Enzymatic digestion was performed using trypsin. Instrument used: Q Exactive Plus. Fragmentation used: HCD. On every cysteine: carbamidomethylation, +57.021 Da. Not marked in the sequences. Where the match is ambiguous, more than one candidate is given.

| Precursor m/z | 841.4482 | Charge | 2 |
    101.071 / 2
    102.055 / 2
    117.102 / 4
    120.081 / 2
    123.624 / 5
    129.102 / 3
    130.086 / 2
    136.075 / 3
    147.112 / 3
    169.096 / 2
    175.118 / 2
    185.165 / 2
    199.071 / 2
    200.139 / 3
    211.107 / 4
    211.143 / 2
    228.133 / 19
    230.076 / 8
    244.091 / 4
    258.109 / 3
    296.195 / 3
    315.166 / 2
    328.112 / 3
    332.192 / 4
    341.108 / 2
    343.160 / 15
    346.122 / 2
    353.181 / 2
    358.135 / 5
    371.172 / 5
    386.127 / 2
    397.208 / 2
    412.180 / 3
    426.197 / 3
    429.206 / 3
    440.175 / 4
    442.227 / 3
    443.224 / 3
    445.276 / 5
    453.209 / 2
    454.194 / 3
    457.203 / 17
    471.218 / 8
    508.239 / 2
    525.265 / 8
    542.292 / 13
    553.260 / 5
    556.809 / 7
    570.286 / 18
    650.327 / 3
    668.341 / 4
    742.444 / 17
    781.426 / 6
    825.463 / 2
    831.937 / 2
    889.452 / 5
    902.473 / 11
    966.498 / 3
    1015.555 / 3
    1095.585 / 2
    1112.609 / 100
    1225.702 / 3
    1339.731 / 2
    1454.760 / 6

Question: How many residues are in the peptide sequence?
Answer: 15 amino acid residues.

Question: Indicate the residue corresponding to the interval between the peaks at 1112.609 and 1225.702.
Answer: The residue matching the gap of 113.093 is leucine or isoleucine (L/I), residue mass 113.084.

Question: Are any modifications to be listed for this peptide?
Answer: No modifications to list.

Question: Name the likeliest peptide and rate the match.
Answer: VQDNIPICPSIIGQK (prob. 99%)

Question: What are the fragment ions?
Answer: imm Q 101.071; y1-18 129.102; y1-17 130.086; y1 147.112; a2 200.139; b2-17 211.107; internal IP 211.143; b2 228.133; internal DN 230.076; internal QD 244.091; a3 315.166; y3 332.192; b3 343.160; internal QDN 358.135; internal PIC 371.172; a4 429.206; b4-17 440.175; y8-17(2+) 443.224; y4 445.276; b4 457.203; internal QDNI 471.218; a5 542.292; b5-17 553.260; y10(2+) 556.809; b5 570.286; internal PICPSI 668.341; y7 742.444; y8 902.473; y9 1015.555; y10-17 1095.585; y10 1112.609; y11 1225.702; y12 1339.731; y13 1454.760

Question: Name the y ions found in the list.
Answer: y1, y3, y4, y7, y8, y9, y10, y11, y12 and y13.